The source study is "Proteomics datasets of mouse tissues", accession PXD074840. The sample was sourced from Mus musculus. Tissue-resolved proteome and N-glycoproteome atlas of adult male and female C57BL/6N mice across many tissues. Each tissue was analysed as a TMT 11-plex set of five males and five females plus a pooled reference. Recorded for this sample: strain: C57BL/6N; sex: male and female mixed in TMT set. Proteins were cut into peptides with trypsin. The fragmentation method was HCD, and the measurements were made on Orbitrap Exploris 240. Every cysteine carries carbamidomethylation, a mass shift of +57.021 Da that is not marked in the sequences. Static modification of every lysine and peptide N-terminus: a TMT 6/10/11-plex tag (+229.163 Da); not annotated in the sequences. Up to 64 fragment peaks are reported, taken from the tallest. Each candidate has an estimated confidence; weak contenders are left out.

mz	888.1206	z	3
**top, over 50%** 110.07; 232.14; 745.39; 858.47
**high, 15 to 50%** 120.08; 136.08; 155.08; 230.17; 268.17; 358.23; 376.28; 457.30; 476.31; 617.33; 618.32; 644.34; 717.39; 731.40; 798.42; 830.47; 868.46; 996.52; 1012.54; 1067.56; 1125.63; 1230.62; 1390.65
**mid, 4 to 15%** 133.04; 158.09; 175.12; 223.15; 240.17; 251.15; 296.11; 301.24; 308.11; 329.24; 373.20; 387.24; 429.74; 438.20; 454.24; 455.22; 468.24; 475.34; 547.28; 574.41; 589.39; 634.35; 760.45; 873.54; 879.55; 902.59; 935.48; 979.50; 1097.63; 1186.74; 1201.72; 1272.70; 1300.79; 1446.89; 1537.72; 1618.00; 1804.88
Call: QVCQLPGLFCYAQHIASIDGR
Assignment confidence: very high, 99%
Alternatives: -
Modified residues: only the fixed ones
Chemical formula: C114[13C]4H185N32[15N]O33S2
Error: +1.5 ppm
Explained intensity: 76%
Bonds covered: 17 of 20
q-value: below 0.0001
Species: Mus musculus
Measured neutral mass: 2661.340 Da
Residues whose order the peaks leave open: P6-G7, S17-D19
Matched peaks:
110.07 imm(H)
120.08 imm(F)
133.04 imm(C(cam))
136.08 imm(Y)
155.08 internal PG
158.09 y1-17
175.12 y1
223.15 internal HI-28
230.17 tag ion
232.14 y2
251.15 internal HI
268.17 internal LPG
308.11 internal FC
358.23 b1
457.30 b2
547.28 y5
617.33 b3
618.32 y6
717.39 a4
731.40 y7
745.39 b4
830.47 a5
858.47 b5
868.46 y8
979.50 y9-17
996.52 y9
1012.54 b7
1067.56 y10
1097.63 a8
1125.63 b8
1230.62 y11
1272.70 b9
1390.65 y12
1537.72 y13
1804.88 y16
Another precursor seems to contribute: VFIGNLNTLVVK/2 at m/z 888.06, with y1 376.28, y2 475.34, b2 476.31, y3 574.41, b3 589.39, b5 760.45, b6 873.54, y6 902.59, y9 1186.74, b9 1201.72, b10 1300.79, y11 1446.89